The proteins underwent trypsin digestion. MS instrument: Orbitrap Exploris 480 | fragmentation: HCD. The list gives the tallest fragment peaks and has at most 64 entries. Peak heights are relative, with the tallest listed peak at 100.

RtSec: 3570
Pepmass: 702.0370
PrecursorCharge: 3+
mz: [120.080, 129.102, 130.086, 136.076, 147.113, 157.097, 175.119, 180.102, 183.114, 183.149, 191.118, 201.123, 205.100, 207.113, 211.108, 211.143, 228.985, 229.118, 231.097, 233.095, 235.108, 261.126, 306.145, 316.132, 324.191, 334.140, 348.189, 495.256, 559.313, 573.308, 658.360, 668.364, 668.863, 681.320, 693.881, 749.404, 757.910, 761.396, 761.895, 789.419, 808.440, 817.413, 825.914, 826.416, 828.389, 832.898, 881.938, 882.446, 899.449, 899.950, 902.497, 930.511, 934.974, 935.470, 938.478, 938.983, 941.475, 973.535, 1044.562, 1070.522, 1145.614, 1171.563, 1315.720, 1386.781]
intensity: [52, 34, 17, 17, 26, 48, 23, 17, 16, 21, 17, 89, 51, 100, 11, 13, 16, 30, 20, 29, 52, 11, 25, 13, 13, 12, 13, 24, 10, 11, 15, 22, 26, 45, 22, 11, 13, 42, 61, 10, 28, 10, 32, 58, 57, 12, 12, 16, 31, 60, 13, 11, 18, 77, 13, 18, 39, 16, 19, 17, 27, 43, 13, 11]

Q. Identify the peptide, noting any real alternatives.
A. {"EVLM(+15.99)TQAGITAAIDRLEEK": "99%"}

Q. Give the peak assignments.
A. 147.11 y1; 789.42 y6; 902.50 y7; 973.54 y8; 1044.56 y9; 1145.61 y10; 573.31 y10++; 1315.72 y12; 658.36 y12++; 1386.78 y13; 693.88 y13++; 757.91 y14++; 808.44 y15++; 881.94 y16++; 938.48 y17++; 229.12 b2; 129.10 y1-H2O; 130.09 y1-NH3; 749.40 y14-NH3++; 211.11 b2-H2O; 324.19 b3-H2O; 828.39 b8-H2O; 941.48 b9-H2O; 201.12 a2; 882.45 y16++ iso1; 938.98 y17++ iso1
Apparently also in the isolation window: TMTELFGEFGSGK (2+), giving 233.10 b2; 334.14 b3; 348.19 y4; 495.26 y5; 681.32 y7; 1171.56 y11